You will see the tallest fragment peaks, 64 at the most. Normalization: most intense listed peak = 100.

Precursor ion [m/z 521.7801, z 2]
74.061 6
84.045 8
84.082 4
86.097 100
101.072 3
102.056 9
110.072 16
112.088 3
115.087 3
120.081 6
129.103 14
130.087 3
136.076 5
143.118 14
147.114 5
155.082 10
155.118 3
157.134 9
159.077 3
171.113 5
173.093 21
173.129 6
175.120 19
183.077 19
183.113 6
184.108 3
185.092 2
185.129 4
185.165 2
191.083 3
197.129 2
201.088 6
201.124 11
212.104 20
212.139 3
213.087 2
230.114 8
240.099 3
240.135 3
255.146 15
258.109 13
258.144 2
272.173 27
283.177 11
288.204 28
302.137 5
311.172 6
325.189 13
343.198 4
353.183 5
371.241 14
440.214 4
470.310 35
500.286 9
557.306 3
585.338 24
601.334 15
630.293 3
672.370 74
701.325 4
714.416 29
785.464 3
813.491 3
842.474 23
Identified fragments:
175.120 → y1 +R
272.173 → y2 +P
371.241 → y3 +V
470.310 → y4 +V
585.338 → y5 +D
672.370 → y6 +S
842.474 → y8 +GL
201.088 → b2 +EA
258.109 → b3 +G
255.146 → y2-17
183.077 → b2-18
240.099 → b3-18
353.183 → b4-18
440.214 → b5-18
102.056 → a1
173.093 → a2
230.114 → a3
143.118 → internal-GL-28
171.113 → internal-GL
173.129 → internal-LS-28
183.113 → internal-LS-18
197.129 → internal-VP
201.124 → internal-LS
240.135 → internal-GLS-18
258.144 → internal-GLS
302.137 → internal-SDV
84.045 → immonium E-18
86.097 → immonium L/I
112.088 → immonium R-17
Proposed peptide: EAGLSDVVPR (99%)
Mods: none
Chemical formula: C44H75N13O16
Calculated mass: 1041.5455 Da
Bonds covered: 8 of 9
Protein match: Exodeoxyribonuclease III (xthA, A0ABY3YW54)
Location: 184-193
Species: Streptomyces rimosus
Order taken from the database: E1-A2

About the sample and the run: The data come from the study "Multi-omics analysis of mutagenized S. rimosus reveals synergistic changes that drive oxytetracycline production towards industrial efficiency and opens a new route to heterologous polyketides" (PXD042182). The biological source of the sample is Streptomyces rimosus subsp. rimosus. Conditions of this sample: material: cells. Cleavage enzyme: trypsin. MS used: Q Exactive HF. The peak lists were processed by MaxQuant, which moves fragments of known charge to their 1+ m/z.